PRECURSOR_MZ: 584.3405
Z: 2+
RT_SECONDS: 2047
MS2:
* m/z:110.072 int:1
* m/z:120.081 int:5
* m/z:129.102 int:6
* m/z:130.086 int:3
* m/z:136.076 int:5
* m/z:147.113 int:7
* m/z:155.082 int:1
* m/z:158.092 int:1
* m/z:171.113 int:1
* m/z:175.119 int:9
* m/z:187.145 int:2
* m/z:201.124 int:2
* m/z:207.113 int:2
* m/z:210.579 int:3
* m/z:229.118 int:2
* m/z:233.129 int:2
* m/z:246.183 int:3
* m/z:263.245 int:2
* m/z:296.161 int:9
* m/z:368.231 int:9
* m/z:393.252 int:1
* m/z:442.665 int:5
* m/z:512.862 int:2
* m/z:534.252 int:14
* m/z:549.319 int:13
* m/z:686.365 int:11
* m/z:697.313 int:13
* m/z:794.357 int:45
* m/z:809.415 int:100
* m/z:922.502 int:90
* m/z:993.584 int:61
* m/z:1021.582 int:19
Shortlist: {"(pyro)-QLAERVELVK": 0.90}
Monoisotopic mass: 1166.6659 Da | Share of listed intensity explained: 54% | Cleavages seen: 4 of 9 | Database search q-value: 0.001
Annotation:
- 147.11: y1
- 246.18: y2
- 296.16: b3
- 809.42: b7
- 922.50: b8
- 1021.58: b9
- 129.10: y1-H2O
- 130.09: y1-NH3
- 207.11: b2-H2O
- 201.12: int(VE-CO)
- 229.12: int(VE)

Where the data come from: Species: Chlamydomonas reinhardtii. Experimental condition: material: cells, membrane-enriched pellet; treatment: control (UV-B blocked); time: 16 h; medium: High Salt Medium. Digestion of the proteins employed trypsin. The peptides were measured on Q Exactive HF.